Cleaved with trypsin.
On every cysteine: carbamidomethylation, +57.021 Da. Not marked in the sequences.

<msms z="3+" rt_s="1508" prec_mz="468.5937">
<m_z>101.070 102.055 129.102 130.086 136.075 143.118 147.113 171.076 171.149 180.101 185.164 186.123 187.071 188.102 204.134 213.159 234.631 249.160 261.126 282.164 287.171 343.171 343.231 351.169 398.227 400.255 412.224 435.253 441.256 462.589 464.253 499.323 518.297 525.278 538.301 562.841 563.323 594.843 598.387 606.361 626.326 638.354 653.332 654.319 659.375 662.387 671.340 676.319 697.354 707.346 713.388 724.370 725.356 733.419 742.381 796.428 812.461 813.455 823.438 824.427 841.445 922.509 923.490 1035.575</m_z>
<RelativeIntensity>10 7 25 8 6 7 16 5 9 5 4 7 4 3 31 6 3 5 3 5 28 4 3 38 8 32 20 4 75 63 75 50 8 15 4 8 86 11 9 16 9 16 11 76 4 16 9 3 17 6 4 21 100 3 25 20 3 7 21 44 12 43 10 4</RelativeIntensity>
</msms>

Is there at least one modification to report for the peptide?
Yes, it carries oxidation on M11.

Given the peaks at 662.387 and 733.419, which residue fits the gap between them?
The match is alanine (A): gap 71.032, residue mass 71.037.

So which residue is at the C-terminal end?
Lysine (K).

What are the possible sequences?
QSLRGEAVVLM(+15.99)GK
Conf.: 99%

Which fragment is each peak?
101.070 [a1], 102.055 [imm E], 129.102 [y1-H2O], 130.086 [y1-NH3], 147.113 [y1], 185.164 [int. VL-CO], 186.123 [y2-H2O], 187.071 [int. GE], 188.102 [a2], 204.134 [y2], 213.159 [int. VL], 234.631 [b4-NH3²⁺], 261.126 [int. LM(+15.99)], 282.164 [y5²⁺], 287.171 [y3-CH4SO], 343.171 [int. RGE], 351.169 [y3], 400.255 [y4-CH4SO], 412.224 [b8-H2O²⁺], 462.589 [parent-H2O³⁺], 464.253 [y4], 499.323 [y5-CH4SO], 518.297 [b10-H2O²⁺], 525.278 [b5-NH3], 538.301 [y10²⁺], 562.841 [y11-CH4SO²⁺], 563.323 [y5], 594.843 [y11²⁺], 598.387 [y6-CH4SO], 606.361 [y12-CH4SO²⁺], 638.354 [y12²⁺], 653.332 [b6-H2O], 654.319 [b6-NH3], 662.387 [y6], 671.340 [b6], 724.370 [b7-H2O], 725.356 [b7-NH3], 733.419 [y7], 742.381 [b7], 813.455 [a8], 823.438 [b8-H2O], 824.427 [b8-NH3], 841.445 [b8], 922.509 [b9-H2O], 923.490 [b9-NH3], 1035.575 [b10-H2O]

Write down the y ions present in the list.
y1, y2, y3, y4, y5, y6, y7, y10, y11 and y12.

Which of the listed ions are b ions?
b6, b7 and b8.

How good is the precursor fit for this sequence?
Calculation gives m/z 468.5940, hence an error of -0.7 ppm.

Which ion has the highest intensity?
m/z 725.356 is assigned as b7-NH3, that is, the first 7 residues (QSLRGEA), charge 1+ after loss of ammonia.